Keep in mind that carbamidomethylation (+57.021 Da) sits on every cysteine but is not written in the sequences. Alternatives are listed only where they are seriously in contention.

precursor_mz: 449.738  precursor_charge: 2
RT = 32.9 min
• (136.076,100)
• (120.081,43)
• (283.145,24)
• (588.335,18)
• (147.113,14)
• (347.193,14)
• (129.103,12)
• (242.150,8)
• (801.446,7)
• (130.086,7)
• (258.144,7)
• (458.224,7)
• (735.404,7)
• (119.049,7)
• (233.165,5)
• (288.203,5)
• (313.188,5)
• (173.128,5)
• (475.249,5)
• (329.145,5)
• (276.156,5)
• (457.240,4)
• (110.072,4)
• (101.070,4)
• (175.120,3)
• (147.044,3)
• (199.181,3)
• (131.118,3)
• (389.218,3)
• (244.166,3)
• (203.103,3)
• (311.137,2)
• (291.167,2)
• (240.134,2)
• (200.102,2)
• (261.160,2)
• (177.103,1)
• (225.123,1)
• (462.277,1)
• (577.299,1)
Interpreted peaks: immonium Q at 101.070; immonium F at 120.081; y1-H2O at 129.103; y1-NH3 at 130.086; immonium Y at 136.076; y1 at 147.113; int. QA at 200.102; int. FL-CO at 233.165; int. LQ at 242.150; y2-H2O at 258.144; int. FL at 261.160; y2 at 276.156; a2 at 283.145; b2 at 311.137; int. LQA at 313.188; int. QAE at 329.145; y3 at 347.193; int. FLQ at 389.218; y4-H2O at 457.240; y4-NH3 at 458.224; y4 at 475.249; y5 at 588.335; y6 at 735.404
Proposed peptide: YFLQAEK
Est. probability: 50%
Alternatives: YFIQAEK (confidence 50%)
Measured neutral mass: 897.461 Da

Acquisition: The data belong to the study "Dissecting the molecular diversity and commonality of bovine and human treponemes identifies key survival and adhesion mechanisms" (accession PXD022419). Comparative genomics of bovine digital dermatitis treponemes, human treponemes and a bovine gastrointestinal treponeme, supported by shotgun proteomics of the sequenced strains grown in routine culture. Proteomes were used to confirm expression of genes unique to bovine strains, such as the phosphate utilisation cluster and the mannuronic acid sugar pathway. Sample details: organism: Treponema pedis; material: cell pellet. Proteolysis: trypsin. The data come from Q Exactive.